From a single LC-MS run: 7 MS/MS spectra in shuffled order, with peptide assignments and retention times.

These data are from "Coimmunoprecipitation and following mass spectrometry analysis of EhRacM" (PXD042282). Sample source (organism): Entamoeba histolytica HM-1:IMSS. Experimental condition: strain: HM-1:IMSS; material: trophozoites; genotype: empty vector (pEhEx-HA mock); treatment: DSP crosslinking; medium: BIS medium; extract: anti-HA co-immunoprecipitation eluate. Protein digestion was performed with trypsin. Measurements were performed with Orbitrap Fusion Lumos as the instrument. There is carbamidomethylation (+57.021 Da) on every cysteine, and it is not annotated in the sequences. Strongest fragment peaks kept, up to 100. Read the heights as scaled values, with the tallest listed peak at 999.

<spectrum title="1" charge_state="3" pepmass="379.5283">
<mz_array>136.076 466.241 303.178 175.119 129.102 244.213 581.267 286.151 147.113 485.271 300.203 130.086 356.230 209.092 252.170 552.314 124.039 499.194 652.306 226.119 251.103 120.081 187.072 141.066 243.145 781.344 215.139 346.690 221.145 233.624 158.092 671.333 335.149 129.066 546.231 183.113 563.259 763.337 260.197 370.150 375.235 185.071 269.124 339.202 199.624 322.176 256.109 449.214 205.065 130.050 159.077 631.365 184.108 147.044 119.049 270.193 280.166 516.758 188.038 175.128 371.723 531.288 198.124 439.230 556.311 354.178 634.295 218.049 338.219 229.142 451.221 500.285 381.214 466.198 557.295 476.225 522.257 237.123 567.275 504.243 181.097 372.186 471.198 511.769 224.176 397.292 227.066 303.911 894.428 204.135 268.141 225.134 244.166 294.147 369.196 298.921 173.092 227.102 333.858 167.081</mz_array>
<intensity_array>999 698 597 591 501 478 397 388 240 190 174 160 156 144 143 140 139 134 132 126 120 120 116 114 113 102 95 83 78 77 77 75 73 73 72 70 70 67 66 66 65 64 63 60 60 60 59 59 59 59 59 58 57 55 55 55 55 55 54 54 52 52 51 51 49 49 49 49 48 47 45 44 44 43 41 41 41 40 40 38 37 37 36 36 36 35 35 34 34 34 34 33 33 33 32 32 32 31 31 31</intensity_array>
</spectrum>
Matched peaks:
mz,ion
175.119,y1 +R
303.178,y2 +Q
466.241,y3 +Y
233.624,y3 2+
581.267,y4 +D
652.306,y5 +A
781.344,y6 +E
894.428,y7 +L
511.769,y8 2+ +K
243.145,b2 +NK
356.230,b3 +L
485.271,b4 +E
556.311,b5 +A
671.333,b6 +D
158.092,y1-NH3
286.151,y2-NH3
449.214,y3-NH3
563.259,y4-H2O
634.295,y5-H2O
763.337,y6-H2O
225.134,b2-H2O
226.119,b2-NH3
338.219,b3-H2O
339.202,b3-NH3
159.077,internal AD-CO
187.072,internal AD
136.076,immonium Y
Potential peptides:
- NKLEADYQR [0.99]
Retention time: 26.4 min

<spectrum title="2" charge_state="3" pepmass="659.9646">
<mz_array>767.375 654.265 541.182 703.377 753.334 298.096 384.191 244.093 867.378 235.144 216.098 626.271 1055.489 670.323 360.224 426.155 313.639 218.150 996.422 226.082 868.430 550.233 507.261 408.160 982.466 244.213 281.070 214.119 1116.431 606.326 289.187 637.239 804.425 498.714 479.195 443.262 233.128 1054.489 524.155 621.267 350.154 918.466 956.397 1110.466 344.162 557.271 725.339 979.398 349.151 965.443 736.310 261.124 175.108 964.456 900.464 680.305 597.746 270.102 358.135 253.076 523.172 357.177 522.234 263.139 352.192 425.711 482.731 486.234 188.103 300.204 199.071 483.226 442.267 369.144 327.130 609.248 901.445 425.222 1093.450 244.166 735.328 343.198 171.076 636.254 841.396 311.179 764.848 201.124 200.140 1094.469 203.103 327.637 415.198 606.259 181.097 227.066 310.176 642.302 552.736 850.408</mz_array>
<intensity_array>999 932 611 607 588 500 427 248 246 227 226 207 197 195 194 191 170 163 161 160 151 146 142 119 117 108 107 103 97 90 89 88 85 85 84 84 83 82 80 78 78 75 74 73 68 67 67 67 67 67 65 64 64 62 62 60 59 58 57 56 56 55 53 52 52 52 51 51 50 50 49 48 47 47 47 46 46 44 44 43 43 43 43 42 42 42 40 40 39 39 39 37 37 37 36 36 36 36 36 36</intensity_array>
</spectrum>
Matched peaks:
mz,ion
218.150,y2 +AK
289.187,y3 +A
360.224,y4 +A
507.261,y5 +M(+15.99)
670.323,y6 +Y
767.375,y7 +P
384.191,y7 2+
868.430,y8 +T
982.466,y9 +N
298.096,b2 +CH
426.155,b3 +Q
541.182,b4 +D
654.265,b5 +I
327.637,b5 2+
753.334,b6 +V
867.378,b7 +N
996.422,b8 +E
498.714,b8 2+
1110.466,b9 +N
606.259,b10 2+ +T
736.310,b12 2+ +PY
200.140,y2-H2O
201.124,y2-NH3
343.198,y4-NH3
443.262,y5-CH4SO
606.326,y6-CH4SO
703.377,y7-CH4SO
352.192,y7-CH4SO 2+
804.425,y8-CH4SO
850.408,y8-H2O
425.711,y8-H2O 2+
918.466,y9-CH4SO
964.456,y9-H2O
965.443,y9-NH3
482.731,y9-H2O 2+
483.226,y9-NH3 2+
523.172,b4-H2O
524.155,b4-NH3
636.254,b5-H2O
637.239,b5-NH3
735.328,b6-H2O
979.398,b8-NH3
597.746,b10-NH3 2+
270.102,a2
626.271,a5
725.339,a6
188.103,internal NT-CO
214.119,internal VN
216.098,internal NT
233.128,internal PY-CO
244.093,internal QD
261.124,internal PY
357.177,internal QDI
358.135,internal NEN
408.160,internal PYM(+15.99)
479.195,internal PYM(+15.99)A
550.233,internal PYM(+15.99)AA
621.267,internal PYM(+15.99)AAA
Potential peptides:
- CHQDIVNENTPYM(+15.99)AAAK [0.99]
Retention time: 39.1 min

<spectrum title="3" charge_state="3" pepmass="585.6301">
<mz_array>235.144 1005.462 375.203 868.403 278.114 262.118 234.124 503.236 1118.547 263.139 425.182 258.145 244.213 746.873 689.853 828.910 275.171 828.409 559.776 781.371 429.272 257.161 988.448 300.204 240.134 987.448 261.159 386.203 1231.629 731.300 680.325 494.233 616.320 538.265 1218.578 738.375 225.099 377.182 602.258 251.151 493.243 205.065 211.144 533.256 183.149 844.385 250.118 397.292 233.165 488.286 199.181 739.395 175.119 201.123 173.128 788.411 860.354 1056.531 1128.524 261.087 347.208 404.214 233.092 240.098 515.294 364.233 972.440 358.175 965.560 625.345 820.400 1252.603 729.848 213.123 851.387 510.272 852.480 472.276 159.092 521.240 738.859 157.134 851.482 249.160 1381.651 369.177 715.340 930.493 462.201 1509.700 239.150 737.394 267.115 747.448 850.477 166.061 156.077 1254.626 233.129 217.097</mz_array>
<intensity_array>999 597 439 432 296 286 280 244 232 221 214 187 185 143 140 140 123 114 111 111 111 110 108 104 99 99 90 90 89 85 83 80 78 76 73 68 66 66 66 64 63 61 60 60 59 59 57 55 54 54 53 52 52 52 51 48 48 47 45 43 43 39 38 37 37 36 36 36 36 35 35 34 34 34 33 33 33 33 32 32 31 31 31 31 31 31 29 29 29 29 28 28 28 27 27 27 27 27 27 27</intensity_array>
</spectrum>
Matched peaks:
mz,ion
275.171,y2 +QK
404.214,y3 +E
533.256,y4 +E
680.325,y5 +F
781.371,y6 +T
868.403,y7 +S
1005.462,y8 +H
503.236,y8 2+
1118.547,y9 +I
559.776,y9 2+
1231.629,y10 +L
616.320,y10 2+
689.853,y11 2+ +F
746.873,y12 2+ +N
828.409,y13 2+ +Y
263.139,b2 +VY
377.182,b3 +N
257.161,y2-H2O
258.145,y2-NH3
386.203,y3-H2O
987.448,y8-H2O
494.233,y8-H2O 2+
235.144,a2
225.099,internal HS
233.165,internal FL-CO
234.124,internal NF-CO
250.118,internal YN-CO
251.151,internal IH
261.159,internal FL
262.118,internal NF
278.114,internal YN
364.233,internal LIH
375.203,internal NFL
425.182,internal YNF
488.286,internal NFLI
538.265,internal YNFL
828.910,y13 2+ iso1
988.448,y8-H2O iso1
Potential peptides:
- VYNFLIHSTFEEQK [0.99]
Retention time: 64.7 min

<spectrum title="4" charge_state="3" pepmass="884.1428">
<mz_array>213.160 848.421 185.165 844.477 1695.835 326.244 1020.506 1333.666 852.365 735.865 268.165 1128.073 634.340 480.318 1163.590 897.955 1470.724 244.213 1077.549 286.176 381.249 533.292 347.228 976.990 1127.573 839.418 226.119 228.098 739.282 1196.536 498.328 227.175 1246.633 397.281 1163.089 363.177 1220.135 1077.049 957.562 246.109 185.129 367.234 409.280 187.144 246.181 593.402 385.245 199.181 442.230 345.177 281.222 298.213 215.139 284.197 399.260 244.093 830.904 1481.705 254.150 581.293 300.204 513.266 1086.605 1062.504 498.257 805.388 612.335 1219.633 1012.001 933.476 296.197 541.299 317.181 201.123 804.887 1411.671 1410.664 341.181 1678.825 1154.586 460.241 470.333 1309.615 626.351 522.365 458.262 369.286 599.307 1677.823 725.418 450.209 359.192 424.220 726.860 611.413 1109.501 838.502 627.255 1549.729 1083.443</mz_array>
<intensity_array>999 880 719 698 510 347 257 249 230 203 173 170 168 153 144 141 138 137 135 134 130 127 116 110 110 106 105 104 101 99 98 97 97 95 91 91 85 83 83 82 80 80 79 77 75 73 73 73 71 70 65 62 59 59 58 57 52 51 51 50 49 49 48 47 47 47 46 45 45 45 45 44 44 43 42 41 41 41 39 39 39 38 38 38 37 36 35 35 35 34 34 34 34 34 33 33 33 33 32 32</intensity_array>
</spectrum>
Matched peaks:
mz,ion
246.181,y2 +VK
347.228,y3 +T
533.292,y5 +GE
634.340,y6 +T
844.477,y8 +PI
957.562,y9 +I
1086.605,y10 +E
1246.633,y11 +C
1333.666,y12 +S
1470.724,y13 +H
735.865,y13 2+
1695.835,y15 +PQ
848.421,y15 2+
897.955,y16 2+ +V
933.476,y17 2+ +A
976.990,y18 2+ +S
1020.506,y19 2+ +S
1077.049,y20 2+ +L
1127.573,y21 2+ +T
1163.089,y22 2+ +A
1219.633,y23 2+ +L
213.160,b2 +VL
326.244,b3 +L
397.281,b4 +A
498.328,b5 +T
611.413,b6 +L
458.262,y4-H2O
726.860,y13-H2O 2+
1677.823,y15-H2O
839.418,y15-H2O 2+
1012.001,y19-NH3 2+
1154.586,y22-NH3 2+
480.318,b5-H2O
593.402,b6-H2O
838.502,b9-H2O
185.165,a2
369.286,a4
470.333,a5
185.129,internal LA
187.144,internal TL-CO
199.181,internal LL-CO
201.123,internal LS
215.139,internal TL
226.119,internal PQ
227.175,internal LL
228.098,internal SSA-H2O
246.109,internal SSA
268.165,internal AVP
286.176,internal LAT
298.213,internal LLA
345.177,internal SSAV
359.192,internal LSSA
363.177,internal PQH
399.260,internal LLAT
450.209,internal PQHS
498.257,internal PITGE
599.307,internal PITGET
739.282,internal PQHSCE
1077.549,y20 2+ iso1
1128.073,y21 2+ iso1
1163.590,y22 2+ iso1
1220.135,y23 2+ iso1
1678.825,y15-H2O iso1
Potential peptides:
- VLLATLSSAVPQHSCEIPITGETVK [0.99]
Retention time: 69.7 min

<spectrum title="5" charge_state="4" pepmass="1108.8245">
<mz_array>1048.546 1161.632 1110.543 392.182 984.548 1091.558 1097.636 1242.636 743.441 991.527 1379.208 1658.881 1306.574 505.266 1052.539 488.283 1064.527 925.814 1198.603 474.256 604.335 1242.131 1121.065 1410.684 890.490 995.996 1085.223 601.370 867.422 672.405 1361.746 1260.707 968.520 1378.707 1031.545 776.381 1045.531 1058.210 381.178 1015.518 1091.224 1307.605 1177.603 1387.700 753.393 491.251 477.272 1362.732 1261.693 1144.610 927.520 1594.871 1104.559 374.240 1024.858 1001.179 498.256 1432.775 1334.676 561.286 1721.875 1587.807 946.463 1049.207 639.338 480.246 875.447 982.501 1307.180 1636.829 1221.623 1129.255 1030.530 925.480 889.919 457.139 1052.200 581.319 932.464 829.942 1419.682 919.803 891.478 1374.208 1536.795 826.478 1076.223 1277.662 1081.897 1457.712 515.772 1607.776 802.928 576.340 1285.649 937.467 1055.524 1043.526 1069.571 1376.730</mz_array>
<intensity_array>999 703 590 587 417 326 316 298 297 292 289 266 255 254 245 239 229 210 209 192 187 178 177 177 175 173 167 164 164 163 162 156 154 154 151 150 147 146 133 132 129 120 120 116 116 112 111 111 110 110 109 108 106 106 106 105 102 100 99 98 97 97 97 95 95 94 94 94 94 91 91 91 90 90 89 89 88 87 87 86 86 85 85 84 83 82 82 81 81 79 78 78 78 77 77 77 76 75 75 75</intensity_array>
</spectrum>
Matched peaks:
mz,ion
374.240,y3 +NIK
488.283,y4 +N
601.370,y5 +L
672.405,y6 +A
743.441,y7 +A
991.527,y9 +TM(+15.99)
1048.546,y10 +G
1161.632,y11 +I
581.319,y11 2+
1260.707,y12 +V
1361.746,y13 +T
1432.775,y14 +A
1658.881,y16 +PE
829.942,y16 2+
392.182,b3 +LDY
505.266,b4 +I
604.335,b5 +V
968.520,b8 +LNH
1069.571,b9 +T
1198.603,b10 +E
1410.684,b12 +PD
889.919,b16 2+
946.463,b17 2+ +L
995.996,b18 2+ +V
1064.527,b19 2+ +H
1121.065,b20 2+ +I
1177.603,b21 2+ +L
1242.131,b22 2+ +E
1387.700,b24 2+ +KY
925.480,b24 3+
1058.210,b28 3+
1091.224,b29 3+ +V
826.478,y8-CH4SO
927.520,y9-CH4SO
984.548,y10-CH4SO
1030.530,y10-H2O
515.772,y10-H2O 2+
1097.636,y11-CH4SO
1144.610,y11-NH3
1594.871,y16-CH4SO
1362.732,y25-NH3 2+
1052.539,b9-NH3
1277.662,b11-H2O
1055.524,b19-H2O 2+
1378.707,b24-H2O 2+
1379.208,b24-NH3 2+
477.272,a4
576.340,a5
491.251,internal DYIV
498.256,internal PEATV
925.814,b24 3+ iso1
1091.558,b29 3+ iso1
1242.636,b22 2+ iso1
Potential peptides:
- LDYIVLNHTEPDHSGSLVHILEKYPEATVIGTM(+15.99)AALNNIK [0.99]
Retention time: 81.2 min

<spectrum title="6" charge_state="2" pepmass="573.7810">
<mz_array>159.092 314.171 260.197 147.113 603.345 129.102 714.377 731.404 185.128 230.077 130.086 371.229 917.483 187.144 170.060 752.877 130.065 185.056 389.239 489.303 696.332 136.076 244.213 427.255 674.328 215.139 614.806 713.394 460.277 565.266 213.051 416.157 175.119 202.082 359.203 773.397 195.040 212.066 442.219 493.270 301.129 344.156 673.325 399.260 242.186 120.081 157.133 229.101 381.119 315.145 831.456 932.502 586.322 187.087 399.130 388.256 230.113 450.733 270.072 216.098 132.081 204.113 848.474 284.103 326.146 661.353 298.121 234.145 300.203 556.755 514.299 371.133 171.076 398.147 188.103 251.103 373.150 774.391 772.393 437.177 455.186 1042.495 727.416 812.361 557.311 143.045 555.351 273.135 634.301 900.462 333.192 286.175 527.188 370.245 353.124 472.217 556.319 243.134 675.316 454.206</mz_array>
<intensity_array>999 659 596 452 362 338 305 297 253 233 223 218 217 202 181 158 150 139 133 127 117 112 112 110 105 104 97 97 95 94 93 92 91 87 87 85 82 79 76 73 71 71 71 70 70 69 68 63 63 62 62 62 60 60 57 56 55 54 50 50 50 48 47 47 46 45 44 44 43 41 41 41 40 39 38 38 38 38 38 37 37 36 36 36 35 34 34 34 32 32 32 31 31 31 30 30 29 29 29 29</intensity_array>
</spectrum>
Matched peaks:
mz,ion
147.113,y1 +K
260.197,y2 +L
388.256,y3 +Q
489.303,y4 +T
603.345,y5 +N
731.404,y6 +Q
917.483,y7 +W
230.077,b2 +DN
416.157,b3 +W
129.102,y1-H2O
130.086,y1-NH3
242.186,y2-H2O
370.245,y3-H2O
371.229,y3-NH3
586.322,y5-NH3
713.394,y6-H2O
714.377,y6-NH3
900.462,y7-NH3
450.733,y7-NH3 2+
212.066,b2-H2O
213.051,b2-NH3
398.147,b3-H2O
399.130,b3-NH3
527.188,b4-NH3
202.082,a2
565.266,parent-NH3 2+
188.103,internal NT-CO
216.098,internal NT
230.113,internal TQ
273.135,internal NW-CO
301.129,internal NW
315.145,internal WQ
326.146,internal QNT-H2O
344.156,internal QNT
159.092,immonium W
Potential peptides:
- DNWQNTQLK [0.99]
Looks chimeric with: DAWVAQDPSR, 2+, precursor 572.77. Ions: y1 175.119, y3 359.203, b3 373.150, b4 472.217, y6 673.325, y7 772.393
Retention time: 40.7 min

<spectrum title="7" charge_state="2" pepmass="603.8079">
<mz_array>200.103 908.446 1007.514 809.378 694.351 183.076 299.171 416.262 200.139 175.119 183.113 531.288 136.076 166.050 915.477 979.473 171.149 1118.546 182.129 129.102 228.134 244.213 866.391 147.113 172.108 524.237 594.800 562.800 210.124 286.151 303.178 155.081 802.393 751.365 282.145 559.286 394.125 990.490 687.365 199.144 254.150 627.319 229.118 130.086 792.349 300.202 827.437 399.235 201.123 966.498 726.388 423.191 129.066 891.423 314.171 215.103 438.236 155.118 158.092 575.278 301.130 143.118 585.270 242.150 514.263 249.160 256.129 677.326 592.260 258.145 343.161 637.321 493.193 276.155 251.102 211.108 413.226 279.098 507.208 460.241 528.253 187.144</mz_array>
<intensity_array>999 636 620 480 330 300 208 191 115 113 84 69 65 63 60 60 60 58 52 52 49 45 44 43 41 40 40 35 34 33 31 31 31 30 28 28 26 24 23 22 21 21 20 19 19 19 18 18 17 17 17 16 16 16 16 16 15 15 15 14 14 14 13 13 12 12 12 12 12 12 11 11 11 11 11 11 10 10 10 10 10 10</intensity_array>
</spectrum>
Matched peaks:
mz,ion
175.119,y1 +R
303.178,y2 +Q
416.262,y3 +L
531.288,y4 +D
694.351,y5 +Y
809.378,y6 +D
908.446,y7 +V
1007.514,y8 +V
200.103,b2 +AQ
299.171,b3 +V
158.092,y1-NH3
286.151,y2-NH3
399.235,y3-NH3
514.263,y4-NH3
677.326,y5-NH3
792.349,y6-NH3
891.423,y7-NH3
990.490,y8-NH3
1118.546,y9-NH3
559.286,y9-H2O 2+
183.076,b2-NH3
282.145,b3-NH3
172.108,a2
594.800,parent-H2O 2+
171.149,internal VV-CO
199.144,internal VV
200.139,internal QV-CO
201.123,internal DL-CO
215.103,internal VD
228.134,internal QV
229.118,internal DL
242.150,internal LQ
251.102,internal DY-CO
279.098,internal DY
314.171,internal VVD
394.125,internal DYD
493.193,internal VDYD
507.208,internal DYDL
136.076,immonium Y
Potential peptides:
- AQVVDYDLQR [0.99]
Retention time: 45.9 min